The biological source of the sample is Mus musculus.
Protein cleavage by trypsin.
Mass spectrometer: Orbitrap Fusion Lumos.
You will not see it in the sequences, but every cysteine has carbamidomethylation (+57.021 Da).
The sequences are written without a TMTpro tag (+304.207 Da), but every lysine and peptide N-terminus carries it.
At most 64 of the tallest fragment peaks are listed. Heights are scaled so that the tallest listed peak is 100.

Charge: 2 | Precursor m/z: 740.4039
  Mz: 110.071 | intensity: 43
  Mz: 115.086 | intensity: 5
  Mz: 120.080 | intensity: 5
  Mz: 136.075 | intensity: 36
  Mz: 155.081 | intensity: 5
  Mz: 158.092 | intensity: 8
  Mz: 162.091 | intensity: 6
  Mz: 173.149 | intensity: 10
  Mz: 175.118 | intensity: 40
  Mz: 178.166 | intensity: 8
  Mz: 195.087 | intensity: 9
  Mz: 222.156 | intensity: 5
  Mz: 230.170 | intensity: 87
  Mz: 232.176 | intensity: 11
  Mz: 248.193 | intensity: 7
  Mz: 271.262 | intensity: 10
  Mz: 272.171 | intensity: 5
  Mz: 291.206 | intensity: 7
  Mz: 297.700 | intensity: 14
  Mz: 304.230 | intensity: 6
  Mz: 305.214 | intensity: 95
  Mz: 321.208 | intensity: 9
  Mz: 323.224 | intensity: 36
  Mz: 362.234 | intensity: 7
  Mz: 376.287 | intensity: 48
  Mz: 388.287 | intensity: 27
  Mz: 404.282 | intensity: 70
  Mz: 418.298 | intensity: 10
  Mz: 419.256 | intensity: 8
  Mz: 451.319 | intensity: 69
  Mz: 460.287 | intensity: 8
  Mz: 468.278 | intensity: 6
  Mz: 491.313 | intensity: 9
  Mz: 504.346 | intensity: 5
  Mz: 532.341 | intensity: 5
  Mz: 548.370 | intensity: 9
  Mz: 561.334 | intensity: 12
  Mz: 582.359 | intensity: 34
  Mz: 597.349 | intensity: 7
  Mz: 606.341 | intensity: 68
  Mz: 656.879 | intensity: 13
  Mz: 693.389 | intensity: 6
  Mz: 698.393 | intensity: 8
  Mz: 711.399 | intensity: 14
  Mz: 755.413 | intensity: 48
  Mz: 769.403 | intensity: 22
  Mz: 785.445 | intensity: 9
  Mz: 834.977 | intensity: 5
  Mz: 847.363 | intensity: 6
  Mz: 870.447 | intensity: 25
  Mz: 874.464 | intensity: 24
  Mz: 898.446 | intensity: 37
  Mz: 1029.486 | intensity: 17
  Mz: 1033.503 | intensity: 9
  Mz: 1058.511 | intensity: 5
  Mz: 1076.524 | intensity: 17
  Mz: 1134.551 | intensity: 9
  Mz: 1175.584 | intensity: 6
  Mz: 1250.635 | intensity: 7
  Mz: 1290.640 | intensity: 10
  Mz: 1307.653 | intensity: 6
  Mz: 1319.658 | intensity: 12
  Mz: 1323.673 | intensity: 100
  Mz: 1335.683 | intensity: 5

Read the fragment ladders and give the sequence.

The precursor at m/z 740.4039, charge 2+, has a neutral mass of 1478.793 Da.

y series (read from the C-terminus; start 19.018, water plus a proton):
y1 451.319: +432.301 = K(+304.21)
y2 582.359: +131.040 = M
y3 711.399: +129.040 = E
y4 874.464: +163.065 = Y
y6 1076.524: +202.060 = a gap consistent with A + M, or D + S
Gap from the last y ion to MH+: 403.28 = V with the terminal +304.21

Reading from the N-terminal end, the b series starts at a proton (1.007):
b1 404.282: +403.275 = V with the terminal +304.21
b2 491.313: +87.031 = S
b3 606.341: +115.028 = D
b4 769.403: +163.062 = Y
b5 898.446: +129.043 = E
b6 1029.486: +131.040 = M
The whole peptide (MH+ - H2O) lies 432.30 above the last b ion, matching K(+304.21)

The matched peptide reads VSDYEMK and has a calculated mass of 1478.794 Da.

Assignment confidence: almost certain, 99%
Fragment ions: 136.08 immonium Y; 305.21 intact tag; 376.29 a1; 404.28 b1; 451.32 y1; 491.31 b2; 582.36 y2; 606.34 b3; 693.39 y3-H2O; 711.40 y3; 769.40 b4; 870.45 a5; 874.46 y4; 898.45 b5; 1029.49 b6; 1058.51 y6-H2O; 1076.52 y6